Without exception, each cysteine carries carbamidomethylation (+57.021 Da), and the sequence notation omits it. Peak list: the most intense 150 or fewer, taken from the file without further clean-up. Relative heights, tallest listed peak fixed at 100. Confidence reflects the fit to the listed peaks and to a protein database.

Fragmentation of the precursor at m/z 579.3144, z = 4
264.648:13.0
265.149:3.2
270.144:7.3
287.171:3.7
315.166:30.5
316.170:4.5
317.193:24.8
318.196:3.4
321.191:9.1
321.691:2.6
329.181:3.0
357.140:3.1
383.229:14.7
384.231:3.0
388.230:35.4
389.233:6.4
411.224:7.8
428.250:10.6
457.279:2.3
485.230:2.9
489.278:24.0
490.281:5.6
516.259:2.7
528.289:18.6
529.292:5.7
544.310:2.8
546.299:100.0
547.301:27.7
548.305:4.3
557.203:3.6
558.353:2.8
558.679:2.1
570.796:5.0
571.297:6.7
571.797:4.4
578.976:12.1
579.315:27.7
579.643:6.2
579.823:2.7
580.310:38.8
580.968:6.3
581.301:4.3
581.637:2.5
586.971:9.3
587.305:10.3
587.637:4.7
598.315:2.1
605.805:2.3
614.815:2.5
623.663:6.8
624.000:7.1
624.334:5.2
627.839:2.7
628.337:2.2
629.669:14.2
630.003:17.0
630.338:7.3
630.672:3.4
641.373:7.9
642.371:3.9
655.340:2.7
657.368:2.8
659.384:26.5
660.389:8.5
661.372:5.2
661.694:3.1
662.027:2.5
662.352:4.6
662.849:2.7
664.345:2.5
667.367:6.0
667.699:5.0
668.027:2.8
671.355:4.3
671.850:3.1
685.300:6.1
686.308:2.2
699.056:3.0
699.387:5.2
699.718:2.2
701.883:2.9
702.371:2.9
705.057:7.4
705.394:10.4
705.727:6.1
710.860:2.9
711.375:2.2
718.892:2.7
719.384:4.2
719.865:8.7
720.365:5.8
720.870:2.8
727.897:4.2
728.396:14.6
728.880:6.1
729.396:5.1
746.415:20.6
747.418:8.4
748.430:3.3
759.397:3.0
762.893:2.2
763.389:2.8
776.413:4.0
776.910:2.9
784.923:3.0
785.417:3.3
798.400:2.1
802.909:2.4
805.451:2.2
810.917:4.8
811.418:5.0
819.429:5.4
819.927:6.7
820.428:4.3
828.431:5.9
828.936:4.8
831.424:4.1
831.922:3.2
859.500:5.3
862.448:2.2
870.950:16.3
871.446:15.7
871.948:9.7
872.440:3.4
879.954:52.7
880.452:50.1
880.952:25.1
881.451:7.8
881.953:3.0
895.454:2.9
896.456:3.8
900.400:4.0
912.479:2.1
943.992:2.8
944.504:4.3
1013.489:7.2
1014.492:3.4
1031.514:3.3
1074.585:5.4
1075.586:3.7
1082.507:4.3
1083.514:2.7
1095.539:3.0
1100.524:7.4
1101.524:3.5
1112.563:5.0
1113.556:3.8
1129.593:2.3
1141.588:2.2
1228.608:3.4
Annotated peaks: 317.19 is y3; 388.23 is y4; 489.28 is y5; 546.30 is y6; 659.38 is y7; 746.42 is y8; 859.50 is y9; 1074.59 is y11; 701.88 is y14^2+; 759.40 is y15^2+; 802.91 is y16^2+; 831.42 is y17^2+; 879.95 is y18^2+; 586.97 is y18^3+; 943.99 is y19^2+; 629.67 is y19^3+; 667.37 is y20^3+; 705.06 is y21^3+; 315.17 is b3; 428.25 is b4; 912.48 is b9; 1112.56 is b11; 664.35 is b13^2+; 784.92 is b15^2+; 828.43 is b16^2+; 528.29 is y6-18; 264.65 is y6-18^2+; 641.37 is y7-18; 321.19 is y7-18^2+; 728.40 is y8-18; 657.37 is y13-18^2+; 870.95 is y18-18^2+; 411.22 is b4-17; 895.45 is b9-17; 1095.54 is b11-17; 655.34 is b13-18^2+; 719.87 is b14-17^2+; 776.41 is b15-17^2+; 819.43 is b16-18^2+; 819.93 is b16-17^2+; 287.17 is a3; 579.32 is parent^4+; 329.18 is internal AEK; 357.14 is internal PGSD; 457.28 is internal KSQL; 265.15 is y6-18^2+ isotope; 316.17 is b3 isotope; 318.20 is y3 isotope; 321.69 is y7-18^2+ isotope; 389.23 is y4 isotope; 490.28 is y5 isotope; 529.29 is y6-18 isotope; 547.30 is y6 isotope; 548.31 is y6 2nd isotope; 587.31 is y18^3+ isotope; 587.64 is y18^3+ 2nd isotope; 630.00 is y19^3+ isotope; 630.34 is y19^3+ 2nd isotope; 630.67 is y19^3+ 3rd isotope; 642.37 is y7-18 isotope; 660.39 is y7 isotope; 667.70 is y20^3+ isotope; 668.03 is y20^3+ 2nd isotope; 705.39 is y21^3+ isotope; 705.73 is y21^3+ 2nd isotope; 720.37 is b14-17^2+ isotope; 720.87 is b14-17^2+ 2nd isotope; 729.40 is y8-18 isotope; 747.42 is y8 isotope; 776.91 is b15-17^2+ isotope; 820.43 is b16-17^2+ isotope; 828.94 is b16^2+ isotope; 831.92 is y17^2+ isotope; 871.45 is y18-18^2+ isotope; 871.95 is y18-18^2+ 2nd isotope; 880.45 is y18^2+ isotope; 880.95 is y18^2+ 2nd isotope; 881.45 is y18^2+ 3rd isotope; 1075.59 is y11 isotope
Sequences that fit:
  SNIIKPGSDAEKSQLSLGTAAAR 99%
Calculated monoisotopic mass: 2313.2288 Da
Share of listed intensity explained: 73%
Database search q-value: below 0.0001
Protein's organism: Myxococcus xanthus
Stretches of unproven order: S1-N2, A10-E11, A21-R23

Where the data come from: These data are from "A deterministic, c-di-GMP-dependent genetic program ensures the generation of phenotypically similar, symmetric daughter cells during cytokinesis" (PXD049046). Species sampled: Myxococcus xanthus. Recorded for this sample: material: cells; treatment: biotin 100 µM and cephalexin 35 µg/ml; time: 4 h; medium: 1% CTT liquid medium; extract: streptavidin enrichment of biotinylated proteins, on-bead tryptic digest. Proteolysis: trypsin. Fragmentation was carried out by HCD, with Orbitrap Exploris 480 as the instrument.